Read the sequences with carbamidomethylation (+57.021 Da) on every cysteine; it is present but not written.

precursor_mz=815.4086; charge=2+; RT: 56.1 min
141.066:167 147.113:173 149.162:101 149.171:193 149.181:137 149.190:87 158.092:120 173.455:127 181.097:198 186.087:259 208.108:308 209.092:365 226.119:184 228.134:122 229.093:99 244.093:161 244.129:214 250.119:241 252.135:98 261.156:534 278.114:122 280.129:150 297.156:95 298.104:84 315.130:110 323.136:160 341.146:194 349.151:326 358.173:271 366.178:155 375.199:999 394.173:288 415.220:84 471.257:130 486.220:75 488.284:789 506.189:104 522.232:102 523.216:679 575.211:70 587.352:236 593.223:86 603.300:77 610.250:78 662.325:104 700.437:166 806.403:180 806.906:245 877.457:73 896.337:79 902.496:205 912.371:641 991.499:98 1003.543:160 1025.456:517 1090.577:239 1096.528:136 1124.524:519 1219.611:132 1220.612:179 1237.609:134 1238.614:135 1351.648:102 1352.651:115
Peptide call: QPANESTSDLVINNK
Probability: 99%
Alternatives: none
Monoisotopic mass: 1628.8006 Da; Error: +1.3 ppm; Intensity explained: 76%; Bond coverage: 12 of 14; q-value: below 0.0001; Source protein: NMT1/THI5-like protein (HMPREF0397_0386, D5RB01)
Peaks accounted for:
141.066 167 ?
147.113 173 y1
149.162 101 ?
149.171 193 ?
149.181 137 ?
149.190 87 ?
158.092 120 internal AN-CO
173.455 127 ?
181.097 198 ?
186.087 259 internal AN
208.108 308 b2-H2O
209.092 365 b2-NH3
226.119 184 b2
228.134 122 internal IN
229.093 99 internal NN
244.093 161 internal NE
244.129 214 y2-NH3
250.119 241 ?
252.135 98 ?
261.156 534 y2
278.114 122 ?
280.129 150 b3-NH3
297.156 95 b3
298.104 84 ?
315.130 110 internal ANE
323.136 160 ?
341.146 194 ?
349.151 326 ?
358.173 271 y3-NH3
366.178 155 ?
375.199 999 y3
394.173 288 b4-NH3
415.220 84 internal SDLV
471.257 130 y4-NH3
486.220 75 ?
488.284 789 y4
506.189 104 ?
522.232 102 b5-H2O
523.216 679 b5-NH3
575.211 70 ?
587.352 236 y5
593.223 86 ?
603.300 77 ?
610.250 78 b6-NH3
662.325 104 ?
700.437 166 y6
806.403 180 parent-H2O²⁺
806.906 245 parent-H2O²⁺+i
877.457 73 ?
896.337 79 ?
902.496 205 y8
912.371 641 b9-H2O
991.499 98 ?
1003.543 160 y9
1025.456 517 b10-H2O
1090.577 239 y10
1096.528 136 ?
1124.524 519 b11-H2O
1219.611 132 y11
1220.612 179 y11+i
1237.609 134 b12-H2O
1238.614 135 b12-H2O+i
1351.648 102 b13-H2O
1352.651 115 b13-H2O+i

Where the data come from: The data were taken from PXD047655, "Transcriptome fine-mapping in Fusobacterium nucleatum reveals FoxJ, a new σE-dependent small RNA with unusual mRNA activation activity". The sample was taken from Fusobacterium nucleatum subsp. nucleatum ATCC 23726. The sample: strain: ATCC 23726; material: cells; genome: NZ_CP028109.1. Digestion enzyme: trypsin. Instrument and fragmentation method: Orbitrap Fusion, HCD.